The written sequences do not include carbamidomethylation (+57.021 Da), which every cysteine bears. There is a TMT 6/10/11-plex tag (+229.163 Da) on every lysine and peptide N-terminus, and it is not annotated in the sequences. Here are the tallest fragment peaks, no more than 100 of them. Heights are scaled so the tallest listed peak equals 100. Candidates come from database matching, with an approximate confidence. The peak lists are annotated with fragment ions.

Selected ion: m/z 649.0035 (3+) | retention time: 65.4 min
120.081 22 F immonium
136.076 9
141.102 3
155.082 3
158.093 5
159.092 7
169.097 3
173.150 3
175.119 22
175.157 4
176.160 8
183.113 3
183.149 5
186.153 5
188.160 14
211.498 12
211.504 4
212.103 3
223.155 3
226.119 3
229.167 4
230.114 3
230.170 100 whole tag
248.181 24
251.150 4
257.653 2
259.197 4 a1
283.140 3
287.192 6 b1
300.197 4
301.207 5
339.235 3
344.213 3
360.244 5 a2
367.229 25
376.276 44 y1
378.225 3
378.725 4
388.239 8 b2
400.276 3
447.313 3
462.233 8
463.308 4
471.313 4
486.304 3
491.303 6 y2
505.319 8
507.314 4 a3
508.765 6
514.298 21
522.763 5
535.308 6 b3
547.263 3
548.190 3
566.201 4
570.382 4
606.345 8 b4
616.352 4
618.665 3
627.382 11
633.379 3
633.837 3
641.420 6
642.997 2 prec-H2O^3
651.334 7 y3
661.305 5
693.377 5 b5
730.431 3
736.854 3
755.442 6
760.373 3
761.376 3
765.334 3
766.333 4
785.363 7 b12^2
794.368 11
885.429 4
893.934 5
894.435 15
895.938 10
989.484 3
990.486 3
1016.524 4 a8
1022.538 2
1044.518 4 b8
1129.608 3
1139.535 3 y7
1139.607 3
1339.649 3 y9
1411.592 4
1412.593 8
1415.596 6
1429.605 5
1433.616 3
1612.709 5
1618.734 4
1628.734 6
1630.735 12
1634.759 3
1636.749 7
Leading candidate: GTFASLSELHCDK plus a sodium ion in place of a proton (+21.982 Da), site not determined (prob. 90%)
Observed mass: 1943.989 Da

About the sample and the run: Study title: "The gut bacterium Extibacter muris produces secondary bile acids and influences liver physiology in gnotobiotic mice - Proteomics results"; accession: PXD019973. Derived from Mus musculus. Mice were colonized from birth with the minimal microbiota Oligo-MM with or without Extibacter muris and fed a low-fat or high-fat diet for eight weeks. Liver proteomes were measured by TMT-labelled untargeted proteomics to assess the effect of E. muris colonization. The protease here was trypsin. The instrument used was Q Exactive HF.